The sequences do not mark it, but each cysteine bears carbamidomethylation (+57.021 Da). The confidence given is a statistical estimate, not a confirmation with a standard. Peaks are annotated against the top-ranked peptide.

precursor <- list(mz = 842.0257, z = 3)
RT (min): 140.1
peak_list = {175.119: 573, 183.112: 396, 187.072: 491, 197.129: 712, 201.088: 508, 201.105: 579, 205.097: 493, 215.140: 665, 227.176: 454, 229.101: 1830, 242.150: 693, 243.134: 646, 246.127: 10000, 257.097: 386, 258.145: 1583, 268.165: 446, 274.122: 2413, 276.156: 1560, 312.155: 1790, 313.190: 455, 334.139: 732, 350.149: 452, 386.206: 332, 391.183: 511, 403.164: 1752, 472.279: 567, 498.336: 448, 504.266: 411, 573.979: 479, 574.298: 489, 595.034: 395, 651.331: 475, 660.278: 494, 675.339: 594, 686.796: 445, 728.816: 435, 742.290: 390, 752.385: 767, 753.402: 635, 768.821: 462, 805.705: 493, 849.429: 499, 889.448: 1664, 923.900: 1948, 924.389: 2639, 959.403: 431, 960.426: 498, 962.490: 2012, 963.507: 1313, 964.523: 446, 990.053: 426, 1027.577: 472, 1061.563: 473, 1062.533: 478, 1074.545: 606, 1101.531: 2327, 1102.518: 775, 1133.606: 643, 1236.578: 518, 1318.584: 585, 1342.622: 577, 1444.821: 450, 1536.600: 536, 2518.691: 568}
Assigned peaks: 276.156 (y2 +EK), 391.183 (y3 +D), 504.266 (y4 +L), 651.331 (y5 +F), 752.385 (y6 +T), 889.448 (y7 +H), 1101.531 (y9 +PD), 1318.584 (y11 +GC), 923.900 (y16++), 959.403 (y17++ +A), 274.122 (b2 +CL), 403.164 (b3 +E), 258.145 (y2-H2O), 660.278 (b6-H2O), 246.127 (a2), 187.072 (int(EG)), 197.129 (int(PV)), 205.097 (int(GF)), 215.140 (int(LE-CO)), 243.134 (int(LE)), 268.165 (int(APV)), 312.155 (int(PVD)), 334.139 (int(EGF)), 350.149 (int(PDH))
Suggested sequence: CLEGFAPVDGCGCPDHTFLDEK
Chance of being right: 99%
Modified residues: only the fixed ones
Error: +1.9 ppm
Share of listed intensity explained: 56%
Bond coverage: 12 of 21
Source protein: Mucin-2 (MUC2, Q02817)
Position in protein: 688-709
Residues whose order the peaks leave open: C1-L2, G4-F5, P7-C11, G12-C13, P14-D15, E21-K22

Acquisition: organism=Homo sapiens. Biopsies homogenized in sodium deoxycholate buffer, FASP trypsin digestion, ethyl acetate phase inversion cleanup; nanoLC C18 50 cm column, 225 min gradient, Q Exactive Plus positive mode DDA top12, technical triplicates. Experimental condition: material: colon mucosa biopsy (sigmoid); clinical group: ulcerative colitis (non-inflamed tissue); method: nanoLC C18, Q Exactive Plus, positive DDA, label-free. Fragmented using HCD.